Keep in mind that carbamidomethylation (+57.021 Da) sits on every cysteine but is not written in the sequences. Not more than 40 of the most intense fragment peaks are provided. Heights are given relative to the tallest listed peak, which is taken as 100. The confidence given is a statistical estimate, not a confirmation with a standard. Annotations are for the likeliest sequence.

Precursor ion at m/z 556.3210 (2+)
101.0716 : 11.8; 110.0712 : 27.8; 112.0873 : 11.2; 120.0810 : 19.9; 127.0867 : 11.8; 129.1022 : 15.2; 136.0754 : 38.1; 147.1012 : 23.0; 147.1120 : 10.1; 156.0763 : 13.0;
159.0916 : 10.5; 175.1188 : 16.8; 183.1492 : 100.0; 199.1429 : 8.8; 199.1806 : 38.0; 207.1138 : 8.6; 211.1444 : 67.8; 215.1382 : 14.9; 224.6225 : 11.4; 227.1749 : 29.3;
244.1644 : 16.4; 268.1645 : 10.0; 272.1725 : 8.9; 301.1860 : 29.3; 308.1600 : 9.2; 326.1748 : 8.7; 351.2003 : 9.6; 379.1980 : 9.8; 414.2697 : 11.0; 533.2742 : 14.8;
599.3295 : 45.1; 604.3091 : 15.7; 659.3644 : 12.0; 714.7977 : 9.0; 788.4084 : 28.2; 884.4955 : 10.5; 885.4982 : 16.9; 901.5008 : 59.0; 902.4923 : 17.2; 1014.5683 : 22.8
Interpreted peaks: 183.1492 a2+; 211.1444 b2+; 901.5008 y9+; 199.1806 internal LL-CO; 301.1860 y3+; 227.1749 internal LL; 788.4084 y8+; 1014.5683 y10+; 244.1644 y2+; 129.1022 y1-H2O+; 215.1382 internal TL; 659.3644 y7+; 414.2697 y4+; 147.1120 y1+; 268.1645 internal LGP
Ranking:
1. PLLESGTLGPK: firm, 99%
PTMs: none
Elemental formula: C50H86N12O16
Calculated monoisotopic mass: 1110.6285 Da
Precursor error: -0.9 ppm
Matched intensity: 54%
Bond coverage: 8 of 10
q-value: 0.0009
Protein: E1 ubiquitin-activating enzyme (CHLRE_09g386400v5, A8J1C1)
Location: 594-604
Order taken from the database: S5-T7

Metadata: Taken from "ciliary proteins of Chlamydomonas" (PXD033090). The sample was sourced from Chlamydomonas reinhardtii. Recorded for this sample: strain: 21gr (CC-1690, mt+); genotype: wild type; material: cilia. Proteolysis: trypsin. Measured on Q Exactive HF (HCD).